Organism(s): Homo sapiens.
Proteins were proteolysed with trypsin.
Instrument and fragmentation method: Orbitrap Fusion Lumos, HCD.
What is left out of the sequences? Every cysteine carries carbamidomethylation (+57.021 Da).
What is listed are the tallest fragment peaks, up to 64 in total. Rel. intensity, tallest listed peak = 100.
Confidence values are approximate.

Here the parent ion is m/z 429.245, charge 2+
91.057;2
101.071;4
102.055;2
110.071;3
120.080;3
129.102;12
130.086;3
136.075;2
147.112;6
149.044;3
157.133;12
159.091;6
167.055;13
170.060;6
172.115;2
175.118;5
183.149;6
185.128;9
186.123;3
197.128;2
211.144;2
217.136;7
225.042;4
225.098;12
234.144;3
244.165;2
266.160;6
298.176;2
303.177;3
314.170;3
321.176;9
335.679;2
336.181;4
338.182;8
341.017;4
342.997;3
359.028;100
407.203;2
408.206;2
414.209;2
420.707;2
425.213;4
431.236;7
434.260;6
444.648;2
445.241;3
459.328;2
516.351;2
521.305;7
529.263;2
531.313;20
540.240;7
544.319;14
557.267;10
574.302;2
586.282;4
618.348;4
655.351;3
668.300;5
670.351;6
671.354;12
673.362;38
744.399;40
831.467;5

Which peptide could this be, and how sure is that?
1. IAELQQR: 99%

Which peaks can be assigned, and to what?
101.07 imm(Q)
102.06 imm(E)
157.13 a(2)
175.12 y(1)
185.13 b(2)
303.18 y(2)
314.17 b(3)
414.21 y(3)-NH3
431.24 y(3)
544.32 y(4)
655.35 y(5)-H2O
673.36 y(5)
744.40 y(6)
Apparently also in the isolation window: SHISDQSPLSSK/3 at m/z 429.22, with y(1) 147.11, b(2) 225.10, y(2) 234.14, y(3) 321.18, b(3) 338.18, b(4) 425.21, y(4) 434.26, y(5) 531.31, b(5) 540.24, y(6) 618.35, b(6) 668.30